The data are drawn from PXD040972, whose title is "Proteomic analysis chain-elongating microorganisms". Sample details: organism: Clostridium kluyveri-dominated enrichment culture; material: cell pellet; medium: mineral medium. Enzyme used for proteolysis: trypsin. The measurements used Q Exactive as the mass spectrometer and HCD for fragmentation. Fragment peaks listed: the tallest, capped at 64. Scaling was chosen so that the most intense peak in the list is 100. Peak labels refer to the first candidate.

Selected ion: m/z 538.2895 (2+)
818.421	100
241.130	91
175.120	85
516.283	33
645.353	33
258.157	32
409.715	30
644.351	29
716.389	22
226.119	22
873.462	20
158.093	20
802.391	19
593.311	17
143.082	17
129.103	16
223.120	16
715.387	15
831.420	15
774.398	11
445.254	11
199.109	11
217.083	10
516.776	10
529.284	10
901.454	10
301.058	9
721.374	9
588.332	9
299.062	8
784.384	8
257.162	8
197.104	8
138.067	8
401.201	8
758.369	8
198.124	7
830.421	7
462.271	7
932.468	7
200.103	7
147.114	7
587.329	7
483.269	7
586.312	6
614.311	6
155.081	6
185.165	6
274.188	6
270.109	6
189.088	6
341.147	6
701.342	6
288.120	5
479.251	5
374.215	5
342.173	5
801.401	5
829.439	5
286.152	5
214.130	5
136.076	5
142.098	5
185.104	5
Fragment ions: 175.12 = y1 | 274.19 = y2 | 462.27 = y4 | 593.31 = y5 | 721.37 = y6 | 818.42 = y7 | 409.72 = y7^2 | 258.16 = b2 | 483.27 = b4 | 614.31 = b5 | 701.34 = b6 | 802.39 = b7 | 901.45 = b8 | 158.09 = y1-17 | 257.16 = y2-17 | 801.40 = y7-17 | 401.20 = y7-17^2 | 479.25 = y8-17^2 | 241.13 = b2-17 | 342.17 = b6-18^2 | 784.38 = b7-18 | 586.31 = a5 | 774.40 = a7 | 873.46 = a8 | 529.28 = prec-18^2 | 189.09 = int. ST | 198.12 = int. PQ-28 | 226.12 = int. PQ
Candidate sequences:
- TRPQMSTVR, very strong
Chemical formula: C43H78N16O14S | Explained intensity: 60% | Precursor neutral mass: 1074.564 Da